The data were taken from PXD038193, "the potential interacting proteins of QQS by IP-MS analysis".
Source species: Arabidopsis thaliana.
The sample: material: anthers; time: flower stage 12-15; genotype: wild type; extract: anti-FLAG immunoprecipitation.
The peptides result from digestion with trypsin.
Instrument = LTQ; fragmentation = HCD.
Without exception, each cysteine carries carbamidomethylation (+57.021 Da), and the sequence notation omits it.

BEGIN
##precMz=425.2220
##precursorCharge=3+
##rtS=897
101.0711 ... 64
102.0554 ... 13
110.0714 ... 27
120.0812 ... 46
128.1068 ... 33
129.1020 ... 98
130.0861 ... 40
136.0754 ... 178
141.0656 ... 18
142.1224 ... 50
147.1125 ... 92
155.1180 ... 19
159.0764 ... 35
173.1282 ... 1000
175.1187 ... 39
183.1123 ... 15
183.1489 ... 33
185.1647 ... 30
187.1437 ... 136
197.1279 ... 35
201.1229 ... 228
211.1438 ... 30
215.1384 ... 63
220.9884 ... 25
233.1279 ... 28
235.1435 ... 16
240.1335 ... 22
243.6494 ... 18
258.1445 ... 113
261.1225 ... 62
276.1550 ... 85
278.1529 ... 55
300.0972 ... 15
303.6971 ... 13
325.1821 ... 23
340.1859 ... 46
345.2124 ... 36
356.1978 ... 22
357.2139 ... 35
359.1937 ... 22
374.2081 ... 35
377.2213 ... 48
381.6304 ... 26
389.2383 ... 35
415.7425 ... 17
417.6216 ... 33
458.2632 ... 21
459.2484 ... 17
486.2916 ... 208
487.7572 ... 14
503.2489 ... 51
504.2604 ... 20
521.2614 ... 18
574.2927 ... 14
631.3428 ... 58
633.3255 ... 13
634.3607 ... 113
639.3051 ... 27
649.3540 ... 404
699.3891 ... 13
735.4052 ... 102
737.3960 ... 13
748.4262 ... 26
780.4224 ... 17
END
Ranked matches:
- GEIGHVYNVGTK, probability 0.90
Chemical formula: C56H88N16O18 | Mass error: -1.6 ppm | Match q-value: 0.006
Fragment assignments:
147.1125	y1
780.4224	y7
459.2484	y8^2
487.7572	y9^2
129.1020	y1-H2O
130.0861	y1-NH3
159.0764	a2
102.0554	immonium E
110.0714	immonium H
136.0754	immonium Y